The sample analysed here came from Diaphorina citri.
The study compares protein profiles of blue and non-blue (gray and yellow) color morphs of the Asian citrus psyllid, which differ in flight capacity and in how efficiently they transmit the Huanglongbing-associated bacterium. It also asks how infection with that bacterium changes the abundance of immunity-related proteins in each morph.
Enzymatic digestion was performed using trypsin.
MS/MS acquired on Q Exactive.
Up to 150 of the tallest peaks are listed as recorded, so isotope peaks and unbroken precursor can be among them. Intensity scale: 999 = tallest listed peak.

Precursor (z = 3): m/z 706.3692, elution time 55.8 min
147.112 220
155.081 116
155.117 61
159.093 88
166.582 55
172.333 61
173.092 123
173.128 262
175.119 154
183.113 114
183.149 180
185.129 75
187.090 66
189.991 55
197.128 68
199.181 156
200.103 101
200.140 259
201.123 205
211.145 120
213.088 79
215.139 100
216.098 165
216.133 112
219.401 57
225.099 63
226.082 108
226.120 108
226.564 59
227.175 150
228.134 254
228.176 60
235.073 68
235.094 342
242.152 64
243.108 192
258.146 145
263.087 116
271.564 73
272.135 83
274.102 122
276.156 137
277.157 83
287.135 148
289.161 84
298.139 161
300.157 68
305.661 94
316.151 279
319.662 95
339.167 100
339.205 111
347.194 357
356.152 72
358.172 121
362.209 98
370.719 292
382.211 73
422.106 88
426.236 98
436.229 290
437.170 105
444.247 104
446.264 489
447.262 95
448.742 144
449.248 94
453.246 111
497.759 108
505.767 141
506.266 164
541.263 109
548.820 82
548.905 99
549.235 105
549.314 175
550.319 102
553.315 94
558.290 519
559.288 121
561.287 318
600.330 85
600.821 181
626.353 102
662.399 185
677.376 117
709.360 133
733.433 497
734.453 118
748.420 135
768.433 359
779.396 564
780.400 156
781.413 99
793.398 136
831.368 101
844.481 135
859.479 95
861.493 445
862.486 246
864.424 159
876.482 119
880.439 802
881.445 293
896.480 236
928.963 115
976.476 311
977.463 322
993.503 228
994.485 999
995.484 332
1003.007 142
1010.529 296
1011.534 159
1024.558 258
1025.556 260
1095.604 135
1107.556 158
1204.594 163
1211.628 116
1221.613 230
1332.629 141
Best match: LSKDNPLQNLNTAFDVAEK
Certainty: 99%
Formula: C92H149N25O32
Mass error: +2.7 ppm
Matched intensity: 56%
Backbone bonds with an ion: 14 of 18
Taxon: Diaphorina citri
Precursor neutral mass: 2116.086 Da
Residues the ladder does not order: L1-S2, K3-D4, P6-L7, A13-F14
Peak assignments: y1+ 147.11, int TA-H2O 155.08, int TA 173.09, a2+ 173.13, b2-H2O+ 183.11, int PL-CO 183.15, int NL-CO 200.14, b2+ 201.12, int PL 211.15, int NT 216.10, int SK 216.13, int NL 228.13, int LQ 242.15, int QN 243.11, y2-H2O+ 258.15, y2+ 276.16, int NTA 287.14, int VAE 300.16, b6-NH3++ 319.66, int PLQ 339.21, y3+ 347.19, int KDN 358.17, b4-H2O+ 426.24, b4+ 444.25, y4+ 446.26, b8++ 448.74, b8++ iso1 449.25, int NPLQ 453.25, b9++ 505.77, b9++ iso1 506.27, b5-NH3+ 541.26, b5+ 558.29, b5+ iso1 559.29, y5+ 561.29, b7+ 768.43, y7+ 779.40, y7+ iso1 780.40, y8+ 880.44, y8+ iso1 881.45, b8+ 896.48, y9-H2O+ 976.48, y9-NH3+ 977.46, b9-NH3+ 993.50, y9+ 994.49, y9+ iso1 995.48, b9+ 1010.53, b9+ iso1 1011.53, y10+ 1107.56, y11-NH3+ 1204.59, y11+ 1221.61, y12-NH3+ 1332.63